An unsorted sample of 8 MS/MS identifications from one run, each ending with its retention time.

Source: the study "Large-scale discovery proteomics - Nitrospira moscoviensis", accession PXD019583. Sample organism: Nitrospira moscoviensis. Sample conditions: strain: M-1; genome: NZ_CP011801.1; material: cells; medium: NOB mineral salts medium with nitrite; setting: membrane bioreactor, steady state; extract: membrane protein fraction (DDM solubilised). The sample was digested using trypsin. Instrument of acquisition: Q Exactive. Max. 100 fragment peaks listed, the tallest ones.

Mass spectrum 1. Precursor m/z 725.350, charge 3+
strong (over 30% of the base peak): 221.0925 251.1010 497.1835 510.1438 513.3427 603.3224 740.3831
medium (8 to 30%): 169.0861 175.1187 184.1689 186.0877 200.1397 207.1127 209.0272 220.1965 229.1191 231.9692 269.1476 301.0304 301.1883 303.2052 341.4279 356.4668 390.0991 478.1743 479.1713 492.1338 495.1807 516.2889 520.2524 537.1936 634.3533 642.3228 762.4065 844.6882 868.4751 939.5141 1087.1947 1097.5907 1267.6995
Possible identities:
1) YGSNDNAGQGLGTAKHSNQVR (prob. 0.99)
Fragment annotation: {"y1 +R": 175.1187, "y4 +NQV": 516.2889, "y5 +S": 603.3224, "y6 +H": 740.3831, "y7 +K": 868.4751, "y8 +A": 939.5141, "y10 +GT": 1097.5907, "y12 +GL": 1267.6995, "y12 2+": 634.3533, "y15 2+ +AGQ": 762.4065, "b2 +YG": 221.0925, "b5 +SND": 537.1936, "int(TAK)": 301.1883}
Recorded at 10.0 min

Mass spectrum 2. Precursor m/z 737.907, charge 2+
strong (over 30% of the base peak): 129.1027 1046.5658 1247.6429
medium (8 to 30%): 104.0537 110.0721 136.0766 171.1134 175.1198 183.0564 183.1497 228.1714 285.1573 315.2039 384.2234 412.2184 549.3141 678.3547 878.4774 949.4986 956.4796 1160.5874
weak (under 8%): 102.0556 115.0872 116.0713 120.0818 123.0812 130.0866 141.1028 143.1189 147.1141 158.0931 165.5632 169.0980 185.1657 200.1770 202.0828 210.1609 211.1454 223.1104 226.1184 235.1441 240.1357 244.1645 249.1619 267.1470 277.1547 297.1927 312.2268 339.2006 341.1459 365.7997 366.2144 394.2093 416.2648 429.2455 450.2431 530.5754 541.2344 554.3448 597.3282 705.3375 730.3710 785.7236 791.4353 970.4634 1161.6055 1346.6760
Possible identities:
1) KVSNPASLEVAGFR (prob. 0.99)
Fragment annotation: {"y1 +R": 175.1198, "y4 +AGF": 450.2431, "y5 +V": 549.3141, "y6 +E": 678.3547, "y7 +L": 791.4353, "y8 +S": 878.4774, "y9 +A": 949.4986, "y10 +P": 1046.5658, "y11 +N": 1160.5874, "y12 +S": 1247.6429, "b2 +KV": 228.1714, "b3 +S": 315.2039, "b4 +N": 429.2455, "b6 +PA": 597.3282, "y1-NH3": 158.0931, "b2-H2O": 210.1609, "b2-NH3": 211.1454, "b3-H2O": 297.1927, "b4-NH3": 412.2184, "a2": 200.1770, "int(PA-CO)": 141.1028, "int(VA-CO)": 143.1189, "int(PA)": 169.0980, "int(VA)": 171.1134, "int(SN)": 202.0828, "imm(E)": 102.0556, "imm(F)": 120.0818}
Recorded at 19.9 min

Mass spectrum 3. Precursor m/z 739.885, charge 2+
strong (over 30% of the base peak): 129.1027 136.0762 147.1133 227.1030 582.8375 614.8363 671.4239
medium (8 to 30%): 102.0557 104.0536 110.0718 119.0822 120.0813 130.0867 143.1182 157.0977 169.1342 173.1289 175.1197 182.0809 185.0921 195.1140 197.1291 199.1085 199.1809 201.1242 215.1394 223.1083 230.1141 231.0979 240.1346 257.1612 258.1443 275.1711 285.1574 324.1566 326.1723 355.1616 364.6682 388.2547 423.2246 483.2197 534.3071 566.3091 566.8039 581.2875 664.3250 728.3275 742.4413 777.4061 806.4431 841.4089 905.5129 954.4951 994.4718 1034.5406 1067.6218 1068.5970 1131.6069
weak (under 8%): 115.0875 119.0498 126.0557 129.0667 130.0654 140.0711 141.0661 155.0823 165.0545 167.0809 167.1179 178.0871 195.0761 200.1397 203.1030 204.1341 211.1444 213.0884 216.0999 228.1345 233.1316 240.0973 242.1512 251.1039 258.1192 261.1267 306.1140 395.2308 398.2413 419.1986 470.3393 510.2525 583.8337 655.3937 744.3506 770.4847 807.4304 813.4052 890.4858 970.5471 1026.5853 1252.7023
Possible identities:
1) YSPPEVSAM[Oxidation]ILQK (prob. 0.99)
Fragment annotation: {"y1 +K": 147.1133, "y2 +Q": 275.1711, "y3 +L": 388.2547, "y7": 806.4431, "y8 +V": 905.5129, "y9 +E": 1034.5406, "y10 +P": 1131.6069, "y10 2+": 566.3091, "y11 2+ +P": 614.8363, "b2 +YS": 251.1039, "y1-H2O": 129.1027, "y1-NH3": 130.0867, "y2-H2O": 257.1612, "y2-NH3": 258.1443, "y7-CH4SO": 742.4413, "y10-CH4SO 2+": 534.3071, "y11-CH4SO 2+": 582.8375, "a2": 223.1083, "int(SAM[Oxidation])": 306.1140, "int(PPE)": 324.1566, "int(PEV)": 326.1723, "int(SAM[Oxidation]I)": 419.1986, "int(PPEV)": 423.2246, "int(PPEVS)": 510.2525, "imm(E)": 102.0557, "imm(M)": 104.0536, "imm(Y)": 136.0762}
Recorded at 23.8 min

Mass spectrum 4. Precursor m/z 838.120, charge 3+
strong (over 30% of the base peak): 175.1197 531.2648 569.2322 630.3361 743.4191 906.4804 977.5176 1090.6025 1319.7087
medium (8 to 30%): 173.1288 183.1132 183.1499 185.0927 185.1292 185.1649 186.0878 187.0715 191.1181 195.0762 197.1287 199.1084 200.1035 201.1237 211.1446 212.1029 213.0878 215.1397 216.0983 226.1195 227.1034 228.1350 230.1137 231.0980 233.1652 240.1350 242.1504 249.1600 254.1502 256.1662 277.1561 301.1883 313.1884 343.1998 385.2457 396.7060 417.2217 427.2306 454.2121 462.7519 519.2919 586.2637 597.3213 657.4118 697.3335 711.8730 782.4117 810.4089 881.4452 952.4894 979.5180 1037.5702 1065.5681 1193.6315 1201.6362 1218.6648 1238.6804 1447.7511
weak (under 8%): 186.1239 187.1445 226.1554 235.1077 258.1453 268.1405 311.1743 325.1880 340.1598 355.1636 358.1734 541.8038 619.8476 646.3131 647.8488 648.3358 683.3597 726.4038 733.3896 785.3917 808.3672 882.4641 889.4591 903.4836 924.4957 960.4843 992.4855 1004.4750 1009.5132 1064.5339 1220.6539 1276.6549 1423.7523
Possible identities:
1) [Gln->pyro-Glu]-QRADDKLAALQTQLAYLVNQNR (prob. 0.99)
Fragment annotation: {"y1 +R": 175.1197, "y3 +QN": 417.2217, "y4 +N": 531.2648, "y5 +V": 630.3361, "y6 +L": 743.4191, "y7 +Y": 906.4804, "y8 +A": 977.5176, "y9 +L": 1090.6025, "y10 +Q": 1218.6648, "y11 +T": 1319.7087, "b2 +[Gln->pyro-Glu]-QR": 268.1405, "b4 +AD": 454.2121, "b5 +D": 569.2322, "b6 +K": 697.3335, "b7 +L": 810.4089, "b8 +A": 881.4452, "b9 +A": 952.4894, "b10 +L": 1065.5681, "b11 +Q": 1193.6315, "b11 2+": 597.3213, "b12 2+ +T": 647.8488, "b13 2+ +Q": 711.8730, "y7-NH3": 889.4591, "y8-NH3": 960.4843, "y10-NH3": 1201.6362, "b6-H2O 2+": 340.1598, "b7-H2O 2+": 396.7060, "b12-H2O": 1276.6549, "a9": 924.4957, "a10": 1037.5702, "int(LA)": 185.1292, "int(AD)": 187.0715, "int(QT-H2O)": 212.1029, "int(QT)": 230.1137, "int(AY)": 235.1077, "int(LQ)": 242.1504, "int(YL-CO)": 249.1600, "int(LAA)": 256.1662, "int(YL)": 277.1561, "int(ALQ)": 313.1884, "int(LQT-H2O)": 325.1880, "int(LQT)": 343.1998, "int(QTQ)": 358.1734}
Recorded at 37.6 min

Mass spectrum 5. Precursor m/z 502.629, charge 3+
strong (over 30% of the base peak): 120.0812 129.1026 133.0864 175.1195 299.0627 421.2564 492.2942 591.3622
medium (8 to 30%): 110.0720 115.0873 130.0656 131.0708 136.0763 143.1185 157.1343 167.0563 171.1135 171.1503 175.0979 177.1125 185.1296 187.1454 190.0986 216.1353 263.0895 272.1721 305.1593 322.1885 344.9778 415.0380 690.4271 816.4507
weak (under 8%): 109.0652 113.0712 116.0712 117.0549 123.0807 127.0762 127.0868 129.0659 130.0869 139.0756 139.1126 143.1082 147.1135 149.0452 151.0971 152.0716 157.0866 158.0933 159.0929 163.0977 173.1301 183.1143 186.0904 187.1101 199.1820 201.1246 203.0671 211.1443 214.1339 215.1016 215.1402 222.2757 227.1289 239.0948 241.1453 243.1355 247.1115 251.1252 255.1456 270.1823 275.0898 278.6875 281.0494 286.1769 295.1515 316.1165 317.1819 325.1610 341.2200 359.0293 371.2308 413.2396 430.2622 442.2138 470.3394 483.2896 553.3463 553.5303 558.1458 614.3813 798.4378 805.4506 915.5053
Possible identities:
1) SKTIALSDVVAVFR (prob. 0.99)
Fragment annotation: {"y1 +R": 175.1195, "y2 +F": 322.1885, "y3 +V": 421.2564, "y4 +A": 492.2942, "y5 +V": 591.3622, "y6 +V": 690.4271, "y7 +D": 805.4506, "b2 +SK": 216.1353, "b3 +T": 317.1819, "b3 2+": 159.0929, "b4 +I": 430.2622, "b6 +AL": 614.3813, "b8 +SD": 816.4507, "b9 +V": 915.5053, "y1-NH3": 158.0933, "y2-NH3": 305.1593, "b4-NH3": 413.2396, "b5-H2O": 483.2896, "b8-H2O": 798.4378, "int(VVA)": 270.1823, "int(TIA)": 286.1769, "imm(F)": 120.0812}
Recorded at 31.4 min

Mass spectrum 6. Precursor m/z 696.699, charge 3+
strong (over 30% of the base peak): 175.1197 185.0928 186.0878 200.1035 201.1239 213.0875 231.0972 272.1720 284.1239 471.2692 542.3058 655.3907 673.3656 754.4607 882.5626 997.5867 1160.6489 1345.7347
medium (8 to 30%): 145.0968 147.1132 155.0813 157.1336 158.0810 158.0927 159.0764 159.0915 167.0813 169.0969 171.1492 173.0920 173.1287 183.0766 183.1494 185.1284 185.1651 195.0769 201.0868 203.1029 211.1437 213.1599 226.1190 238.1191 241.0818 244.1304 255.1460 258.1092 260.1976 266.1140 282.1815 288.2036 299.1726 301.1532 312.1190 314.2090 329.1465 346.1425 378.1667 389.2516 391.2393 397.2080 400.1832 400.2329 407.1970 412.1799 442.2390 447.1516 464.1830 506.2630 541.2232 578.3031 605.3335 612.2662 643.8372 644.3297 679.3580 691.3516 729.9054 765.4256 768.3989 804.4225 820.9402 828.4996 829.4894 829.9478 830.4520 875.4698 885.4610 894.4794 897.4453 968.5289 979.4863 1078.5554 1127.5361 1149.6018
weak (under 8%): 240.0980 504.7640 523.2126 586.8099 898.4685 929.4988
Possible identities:
1) ETAQEAIGQYDKVLAAQPR (prob. 0.99)
Fragment annotation: {"y1 +R": 175.1197, "y2 +P": 272.1720, "y3 +Q": 400.2329, "y4 +A": 471.2692, "y5 +A": 542.3058, "y6 +L": 655.3907, "y7 +V": 754.4607, "y8 +K": 882.5626, "y9 +D": 997.5867, "y10 +Y": 1160.6489, "y12 +GQ": 1345.7347, "y12 2+": 673.3656, "y13 2+ +I": 729.9054, "y14 2+ +A": 765.4256, "y15 2+ +E": 829.9478, "y17 2+ +AQ": 929.4988, "b2 +ET": 231.0972, "y1-NH3": 158.0927, "y2-NH3": 255.1460, "y15-H2O 2+": 820.9402, "y16-NH3 2+": 885.4610, "b2-H2O": 213.0875, "b3-H2O": 284.1239, "b4-H2O": 412.1799, "b5-H2O": 541.2232, "b6-H2O": 612.2662, "a2": 203.1029, "int(TA-CO)": 145.0968, "int(TA-H2O)": 155.0813, "int(AI-CO)": 157.1336, "int(TA)": 173.0920, "int(EA-H2O)": 183.0766, "int(AI)": 185.1284, "int(VL-CO)": 185.1651, "int(GQ)": 186.0878, "int(AQ)": 200.1035, "int(EA)": 201.0868, "int(VL)": 213.1599, "int(QP)": 226.1190, "int(QE-H2O)": 240.0980, "int(DK)": 244.1304, "int(QE)": 258.1092, "int(IGQ)": 299.1726, "int(TAQ)": 301.1532, "int(AQE)": 329.1465, "int(AQEA)": 400.1832, "int(YDK)": 407.1970, "int(GQYD)": 464.1830, "int(YDKV)": 506.2630, "y15 2+ isotope": 830.4520}
Recorded at 28.2 min

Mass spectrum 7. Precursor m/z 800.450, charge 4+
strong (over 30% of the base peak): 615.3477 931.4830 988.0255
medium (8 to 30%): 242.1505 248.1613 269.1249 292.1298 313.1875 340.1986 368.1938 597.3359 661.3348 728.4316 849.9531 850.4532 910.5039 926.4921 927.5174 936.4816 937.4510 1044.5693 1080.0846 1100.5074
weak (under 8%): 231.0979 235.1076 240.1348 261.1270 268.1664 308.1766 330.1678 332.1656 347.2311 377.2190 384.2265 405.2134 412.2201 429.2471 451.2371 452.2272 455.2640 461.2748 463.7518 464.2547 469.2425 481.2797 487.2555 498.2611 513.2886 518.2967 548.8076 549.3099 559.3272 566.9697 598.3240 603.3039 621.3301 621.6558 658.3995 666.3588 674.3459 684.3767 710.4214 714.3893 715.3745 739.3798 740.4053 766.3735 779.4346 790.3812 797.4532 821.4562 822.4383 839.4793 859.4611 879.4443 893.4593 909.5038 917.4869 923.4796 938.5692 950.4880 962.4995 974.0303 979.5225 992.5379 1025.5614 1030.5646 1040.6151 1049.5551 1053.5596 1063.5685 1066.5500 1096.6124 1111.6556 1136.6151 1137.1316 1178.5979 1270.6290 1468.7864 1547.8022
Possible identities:
1) KVSNPASLEVAGFRNQYLIALQALPGNVTK (prob. 0.99)
Fragment annotation: {"y2 +TK": 248.1613, "y3 +V": 347.2311, "y4 +N": 461.2748, "y5 +G": 518.2967, "y6 +P": 615.3477, "y6 2+": 308.1766, "y7 +L": 728.4316, "y9 +QA": 927.5174, "y10 +L": 1040.6151, "y11 +A": 1111.6556, "y21 2+": 1137.1316, "b4": 429.2471, "b6 +PA": 597.3359, "b7 +S": 684.3767, "b8 +L": 797.4532, "b9 +E": 926.4921, "b9 2+": 463.7518, "b10 +V": 1025.5614, "b10 2+": 513.2886, "b11 +A": 1096.6124, "b11 2+": 548.8076, "b16 2+": 849.9531, "b16 3+": 566.9697, "b17 2+ +Y": 931.4830, "b17 3+": 621.3301, "b18 2+ +L": 988.0255, "b19 2+ +I": 1044.5693, "b20 2+ +A": 1080.0846, "b21 2+ +L": 1136.6151, "y6-NH3": 598.3240, "y7-H2O": 710.4214, "y9-H2O": 909.5038, "y9-NH3": 910.5039, "y9-H2O 2+": 455.2640, "b4-NH3": 412.2201, "b7-H2O": 666.3588, "b8-H2O": 779.4346, "b18-NH3 2+": 979.5225, "int(LQ)": 242.1505, "int(LPG)": 268.1664, "int(PGN)": 269.1249, "int(QY)": 292.1298, "int(ALQ)": 313.1875, "int(SLE)": 330.1678, "int(PGNV)": 368.1938, "int(ALQA)": 384.2265, "int(QYL)": 405.2134, "int(PGNVT)": 469.2425, "int(PASLE)": 498.2611, "b11 2+ isotope": 549.3099, "b16 2+ isotope": 850.4532}
Recorded at 35.6 min

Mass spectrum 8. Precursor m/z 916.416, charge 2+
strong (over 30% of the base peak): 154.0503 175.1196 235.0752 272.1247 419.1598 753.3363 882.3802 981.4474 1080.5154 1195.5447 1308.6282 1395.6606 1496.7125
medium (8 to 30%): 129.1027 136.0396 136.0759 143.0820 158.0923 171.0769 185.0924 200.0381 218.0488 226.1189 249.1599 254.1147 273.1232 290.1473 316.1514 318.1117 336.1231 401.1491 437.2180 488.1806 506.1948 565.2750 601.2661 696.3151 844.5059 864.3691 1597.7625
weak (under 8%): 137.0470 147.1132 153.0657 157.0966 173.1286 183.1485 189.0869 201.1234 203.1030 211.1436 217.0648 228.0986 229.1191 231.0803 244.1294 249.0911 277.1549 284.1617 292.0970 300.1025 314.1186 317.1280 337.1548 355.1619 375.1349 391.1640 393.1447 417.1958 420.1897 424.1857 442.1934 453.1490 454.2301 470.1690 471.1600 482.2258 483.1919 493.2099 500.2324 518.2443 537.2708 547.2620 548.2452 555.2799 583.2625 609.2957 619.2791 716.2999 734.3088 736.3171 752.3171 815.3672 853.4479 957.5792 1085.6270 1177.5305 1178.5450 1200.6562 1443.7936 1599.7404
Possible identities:
1) SM[Oxidation]TTSLDVVEGMQFDR (prob. 0.99)
Fragment annotation: {"y1 +R": 175.1196, "y2 +D": 290.1473, "y3 +F": 437.2180, "y4 +Q": 565.2750, "y5 +M": 696.3151, "y6 +G": 753.3363, "y7 +E": 882.3802, "y8 +V": 981.4474, "y9 +V": 1080.5154, "y10 +D": 1195.5447, "y11 +L": 1308.6282, "y12 +S": 1395.6606, "y13 +T": 1496.7125, "y14 +T": 1597.7625, "b2 +SM[Oxidation]": 235.0752, "b3 +T": 336.1231, "b7": 752.3171, "y1-NH3": 158.0923, "y2-NH3": 273.1232, "y3-NH3": 420.1897, "y4-H2O": 547.2620, "y4-NH3": 548.2452, "y6-NH3": 736.3171, "y7-H2O": 864.3691, "y8-H2O 2+": 482.2258, "y10-H2O": 1177.5305, "b2-CH4SO": 171.0769, "b2-H2O": 217.0648, "b3-CH4SO": 272.1247, "b3-H2O": 318.1117, "b4-H2O": 419.1598, "b5-H2O": 506.1948, "b6-H2O": 619.2791, "b7-H2O": 734.3088, "int(SL-CO)": 173.1286, "int(TT-H2O)": 185.0924, "int(TS)": 189.0869, "int(SL)": 201.1234, "int(TT)": 203.1030, "int(LD)": 229.1191, "int(M[Oxidation]T-H2O)": 231.0803, "int(M[Oxidation]T)": 249.0911, "int(SLD)": 316.1514, "int(GMQ)": 317.1280, "int(QFD)": 391.1640, "int(TSLD)": 417.1958}
Recorded at 29.4 min